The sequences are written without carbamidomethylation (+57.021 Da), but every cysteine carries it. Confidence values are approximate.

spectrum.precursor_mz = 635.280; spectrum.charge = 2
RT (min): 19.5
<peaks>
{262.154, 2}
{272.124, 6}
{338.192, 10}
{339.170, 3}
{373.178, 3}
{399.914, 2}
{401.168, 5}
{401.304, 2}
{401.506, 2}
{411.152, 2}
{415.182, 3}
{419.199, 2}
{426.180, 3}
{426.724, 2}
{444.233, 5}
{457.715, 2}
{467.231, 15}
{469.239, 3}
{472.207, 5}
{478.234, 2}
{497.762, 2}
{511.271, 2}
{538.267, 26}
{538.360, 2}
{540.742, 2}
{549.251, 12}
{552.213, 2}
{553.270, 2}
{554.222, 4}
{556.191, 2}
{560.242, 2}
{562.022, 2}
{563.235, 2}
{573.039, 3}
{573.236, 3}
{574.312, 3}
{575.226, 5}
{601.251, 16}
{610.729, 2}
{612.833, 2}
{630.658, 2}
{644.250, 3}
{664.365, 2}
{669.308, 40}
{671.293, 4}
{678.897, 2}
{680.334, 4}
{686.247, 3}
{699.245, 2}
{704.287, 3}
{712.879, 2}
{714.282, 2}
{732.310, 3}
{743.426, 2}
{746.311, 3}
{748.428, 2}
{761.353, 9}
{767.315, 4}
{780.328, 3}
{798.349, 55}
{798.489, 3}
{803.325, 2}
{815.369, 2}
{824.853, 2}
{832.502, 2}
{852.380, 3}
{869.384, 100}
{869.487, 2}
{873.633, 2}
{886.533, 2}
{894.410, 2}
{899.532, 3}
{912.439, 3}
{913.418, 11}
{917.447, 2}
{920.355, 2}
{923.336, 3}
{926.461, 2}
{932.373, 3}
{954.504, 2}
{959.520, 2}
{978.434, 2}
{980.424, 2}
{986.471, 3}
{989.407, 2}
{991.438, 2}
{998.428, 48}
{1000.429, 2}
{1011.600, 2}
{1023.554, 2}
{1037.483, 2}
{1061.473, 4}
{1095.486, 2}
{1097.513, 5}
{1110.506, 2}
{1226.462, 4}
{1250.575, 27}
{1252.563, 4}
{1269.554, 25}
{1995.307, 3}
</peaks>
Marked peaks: y7 (869.384), y6 (798.349), y8 (998.428), y5 (669.308), y4 (538.267), p (1269.554), b6 (601.251), y3 (467.231), y9++ (549.251), b3 (272.124), y9 (1097.513), b4 (401.168), b5 (472.207), b9 (932.373), y6-H2O (780.328), internal DVEA (415.182), b8 (803.325), b7-H2O (714.282), y9-NH3++ (540.742), y8-H2O (980.424)
Likeliest peptide: GDVEAEMAEYR (firm, 99%)
Modified residues: none
Elemental formula: C52H80N14O21S
Explained intensity: 61%
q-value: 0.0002
Order not fixed by the main ion series: G1-D2, Y10-R11

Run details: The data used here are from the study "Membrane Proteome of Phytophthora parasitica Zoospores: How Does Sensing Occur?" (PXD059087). Biological source: Phytophthora nicotianae. Conditions of this sample: material: zoospore flagella membrane fraction; time: zoospore stage; medium: V8 liquid medium, then 2% water agar for 7 days, zoospores released in water; extract: membrane-enriched (Mem-PER), SDS-PAGE gel band in-gel tryptic digest. Protein digestion was performed with trypsin. Run on timsTOF Pro.